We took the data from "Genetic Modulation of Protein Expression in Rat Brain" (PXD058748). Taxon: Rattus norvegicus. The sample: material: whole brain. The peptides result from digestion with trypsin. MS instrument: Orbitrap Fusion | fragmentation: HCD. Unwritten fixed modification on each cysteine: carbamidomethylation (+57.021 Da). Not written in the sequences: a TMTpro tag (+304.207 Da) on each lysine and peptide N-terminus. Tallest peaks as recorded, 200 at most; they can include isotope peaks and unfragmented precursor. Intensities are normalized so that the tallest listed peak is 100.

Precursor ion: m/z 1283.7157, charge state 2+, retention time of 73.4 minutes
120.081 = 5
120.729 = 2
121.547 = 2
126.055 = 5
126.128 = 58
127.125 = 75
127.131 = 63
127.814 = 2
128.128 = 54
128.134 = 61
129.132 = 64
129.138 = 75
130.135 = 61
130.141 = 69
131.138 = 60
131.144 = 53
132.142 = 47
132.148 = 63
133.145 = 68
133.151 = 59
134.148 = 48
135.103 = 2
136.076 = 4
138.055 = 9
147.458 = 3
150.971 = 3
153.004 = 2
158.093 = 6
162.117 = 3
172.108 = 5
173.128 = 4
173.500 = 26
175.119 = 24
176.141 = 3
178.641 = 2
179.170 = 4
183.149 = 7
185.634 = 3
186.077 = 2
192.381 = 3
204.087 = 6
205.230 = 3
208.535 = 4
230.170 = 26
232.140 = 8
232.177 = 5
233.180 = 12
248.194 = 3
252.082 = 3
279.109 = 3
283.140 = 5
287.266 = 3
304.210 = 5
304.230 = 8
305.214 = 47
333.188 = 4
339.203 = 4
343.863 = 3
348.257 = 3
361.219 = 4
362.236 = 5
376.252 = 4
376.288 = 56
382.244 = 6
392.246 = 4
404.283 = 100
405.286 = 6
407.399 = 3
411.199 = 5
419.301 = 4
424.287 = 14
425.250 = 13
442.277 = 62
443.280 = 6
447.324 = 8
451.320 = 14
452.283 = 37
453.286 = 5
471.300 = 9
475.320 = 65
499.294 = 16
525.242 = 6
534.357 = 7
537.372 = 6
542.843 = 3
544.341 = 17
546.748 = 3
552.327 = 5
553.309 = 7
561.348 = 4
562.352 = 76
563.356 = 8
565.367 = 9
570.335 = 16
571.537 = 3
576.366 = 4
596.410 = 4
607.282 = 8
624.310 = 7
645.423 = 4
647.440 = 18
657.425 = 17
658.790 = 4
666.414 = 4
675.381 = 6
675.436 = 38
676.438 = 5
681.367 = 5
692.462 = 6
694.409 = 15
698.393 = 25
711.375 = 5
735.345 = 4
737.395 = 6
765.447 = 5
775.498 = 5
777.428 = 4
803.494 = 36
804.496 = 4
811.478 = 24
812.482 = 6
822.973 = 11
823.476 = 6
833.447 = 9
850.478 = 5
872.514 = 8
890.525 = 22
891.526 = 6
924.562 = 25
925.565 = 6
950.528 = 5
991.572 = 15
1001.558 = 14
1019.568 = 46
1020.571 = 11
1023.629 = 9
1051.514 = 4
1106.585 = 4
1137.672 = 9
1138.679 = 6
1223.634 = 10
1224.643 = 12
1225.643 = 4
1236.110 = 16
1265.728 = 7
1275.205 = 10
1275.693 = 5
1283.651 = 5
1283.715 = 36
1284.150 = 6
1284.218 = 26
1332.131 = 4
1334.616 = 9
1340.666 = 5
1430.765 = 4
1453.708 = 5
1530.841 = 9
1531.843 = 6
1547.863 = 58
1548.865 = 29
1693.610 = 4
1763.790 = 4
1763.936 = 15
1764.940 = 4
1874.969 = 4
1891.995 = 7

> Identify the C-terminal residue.
Arginine (R).

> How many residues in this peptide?
21 amino acid residues.

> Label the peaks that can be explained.
404.283 b1+
562.352 b3+
129.138 reporter ion
127.125 reporter ion
130.141 reporter ion
133.145 reporter ion
475.320 b2+
129.132 reporter ion
127.131 reporter ion
132.148 reporter ion
442.277 y4+
128.134 reporter ion
130.135 reporter ion
131.138 reporter ion
133.151 reporter ion
126.128 reporter ion
1547.863 y14+
376.288 a1+
128.128 reporter ion
131.144 reporter ion
134.148 reporter ion
132.142 reporter ion
305.214 whole tag
1019.568 b7+
675.436 b4+
803.494 b5+
1283.715 precursor++
1548.865 y14+ 13C
1284.218 precursor++ 13C
924.562 y8+
698.393 y6+
811.478 y7+
175.119 y1+
890.525 b6+
647.440 a4+
657.425 b4-H2O+
544.341 b3-H2O+
570.335 y5+
991.572 a7+
1763.936 y16+
1001.558 b7-H2O+
425.250 y4-NH3+
1020.571 b7+ 13C
1275.205 precursor-NH3++
1530.841 y14-NH3+
1023.629 y9+
1137.672 y10+
232.140 y2+
563.356 b3+ 13C
447.324 a2+
872.514 b6-H2O+
1891.995 y17+
534.357 a3+
553.309 y5-NH3+
624.310 internal PGQQNV
1265.728 y11+
812.482 y7+ 13C
158.093 y1-NH3+
925.565 y8+ 13C
1138.679 y10+ 13C
405.286 b1+ 13C
891.526 b6+ 13C
443.280 y4+ 13C
1531.843 y14-NH3+ 13C
525.242 internal PGQQN
411.199 internal PGQQ
283.140 internal PGQ
676.438 b4+ 13C
775.498 a5+
681.367 y6-NH3+
339.203 internal QPL
804.496 b5+ 13C
1874.969 y17-NH3+
1764.940 y16+ 13C

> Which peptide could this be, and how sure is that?
VASIQSEPGQQNVLLQQPLGR
Conf.: near certain